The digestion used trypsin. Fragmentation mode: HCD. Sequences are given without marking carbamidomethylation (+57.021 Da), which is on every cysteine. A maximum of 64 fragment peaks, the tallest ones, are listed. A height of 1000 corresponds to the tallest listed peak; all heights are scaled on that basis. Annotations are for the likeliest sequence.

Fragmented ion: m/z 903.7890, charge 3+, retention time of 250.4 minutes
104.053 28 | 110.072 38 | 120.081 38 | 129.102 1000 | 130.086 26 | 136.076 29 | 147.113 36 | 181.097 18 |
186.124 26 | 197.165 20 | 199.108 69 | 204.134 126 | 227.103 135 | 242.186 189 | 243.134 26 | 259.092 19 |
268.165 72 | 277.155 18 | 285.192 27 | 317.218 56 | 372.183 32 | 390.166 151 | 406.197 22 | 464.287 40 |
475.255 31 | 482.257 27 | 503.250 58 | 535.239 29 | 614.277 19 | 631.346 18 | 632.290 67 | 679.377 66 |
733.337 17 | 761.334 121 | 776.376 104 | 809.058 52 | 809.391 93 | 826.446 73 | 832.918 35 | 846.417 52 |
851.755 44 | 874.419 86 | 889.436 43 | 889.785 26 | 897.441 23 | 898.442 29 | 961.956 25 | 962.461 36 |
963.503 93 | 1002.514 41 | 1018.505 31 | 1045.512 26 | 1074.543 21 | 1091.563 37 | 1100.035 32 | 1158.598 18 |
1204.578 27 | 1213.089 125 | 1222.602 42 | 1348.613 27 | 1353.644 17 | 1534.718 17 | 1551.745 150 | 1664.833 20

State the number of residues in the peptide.
The peptide has 22 residues.

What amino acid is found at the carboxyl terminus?
It is lysine (K).

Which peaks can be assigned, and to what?
ion	m/z
y1 +K	147.11
y2 +G	204.13
y3 +L	317.22
y4 +F	464.29
y6 +SQ	679.38
y7 +F	826.45
y8 +H	963.50
y8^2	482.26
y9 +Q	1091.56
y10 +M	1222.60
y11 +M	1353.64
y13 +PT	1551.75
y13^2	776.38
y14 +L	1664.83
y14^2	832.92
y15^2 +E	897.44
y16^2 +E	961.96
y17^2 +L	1018.51
y18^2 +Y	1100.04
y20^2 +PE	1213.09
y20^3	809.06
y21^3 +K	851.76
b2 +[Carbamyl]-LK	285.19
b8	1045.51
b9 +L	1158.60
y1-17	130.09
y2-18	186.12
y9-17	1074.54
y13-17	1534.72
b2-17	268.17
a1	129.10
int. PT-18	181.10
int. PT	199.11
int. PE	227.10
int. LE	243.13
int. EE	259.09
int. YL	277.16
int. PEY	390.17
int. EYL	406.20
int. PEYL	503.25
int. EYLE	535.24
int. PEYLE	632.29
int. PEYLEE	761.33
immonium M	104.05
immonium H	110.07
immonium F	120.08
immonium Y	136.08
y20^3+i	809.39
y16^2+i	962.46

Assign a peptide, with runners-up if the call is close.
[Carbamyl]-LKPEYLEELPTMMQHFSQFLGK
Certainty: 99%